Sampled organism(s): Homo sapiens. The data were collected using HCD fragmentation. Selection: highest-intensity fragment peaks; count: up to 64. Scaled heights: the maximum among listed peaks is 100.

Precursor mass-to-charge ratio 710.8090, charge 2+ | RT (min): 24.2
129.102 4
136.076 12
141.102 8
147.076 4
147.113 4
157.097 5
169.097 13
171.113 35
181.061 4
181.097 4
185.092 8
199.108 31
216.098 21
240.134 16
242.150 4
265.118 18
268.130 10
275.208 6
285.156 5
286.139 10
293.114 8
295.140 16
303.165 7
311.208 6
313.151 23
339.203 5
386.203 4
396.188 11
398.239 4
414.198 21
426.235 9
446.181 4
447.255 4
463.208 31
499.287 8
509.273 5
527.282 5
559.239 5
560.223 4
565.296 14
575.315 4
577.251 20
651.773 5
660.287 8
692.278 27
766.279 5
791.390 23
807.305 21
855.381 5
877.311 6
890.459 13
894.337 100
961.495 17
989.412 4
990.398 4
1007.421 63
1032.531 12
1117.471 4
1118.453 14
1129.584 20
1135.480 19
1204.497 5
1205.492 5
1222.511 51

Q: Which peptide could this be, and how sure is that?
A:
  TPSQLSDN(+0.98)NC(+57.02)RQ	0.99

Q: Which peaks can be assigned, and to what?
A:
y1	147.076
int. PS-CO	157.097
a2	171.113
b2-H2O	181.097
int. PS	185.092
b2	199.108
int. SQ	216.098
int. QL	242.150
b3-H2O	268.130
b3	286.139
int. PSQ-H2O	295.140
int. PSQ	313.151
a4	386.203
b4-H2O	396.188
b4	414.198
int. PSQL	426.235
y3-NH3	446.181
y3	463.208
a5	499.287
b5-H2O	509.273
b5	527.282
y9-H2O++	559.239
y4-NH3	560.223
y4	577.251
y11-NH3++	651.773
y11++	660.287
y5	692.278
y6	807.305
y7-NH3	877.311
y7	894.337
y8-H2O	989.412
y8-NH3	990.398
y8	1007.421
y9-H2O	1117.471
y9	1135.480
y10-H2O	1204.497
y10-NH3	1205.492
y10	1222.511

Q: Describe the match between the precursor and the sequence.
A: Compared with the calculated m/z (710.8097), the error amounts to -1.0 ppm.

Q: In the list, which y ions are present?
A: y1, y3, y4, y5, y6, y7, y8, y9, y10 and y11.

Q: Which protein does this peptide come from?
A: Vacuolar protein sorting-associated protein 26B (VPS26B, Q4G0F5), residues 325 to 336.

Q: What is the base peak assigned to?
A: For m/z 894.337, the assignment is y7: the last 7 residues (SDNNCRQ), charge 1+.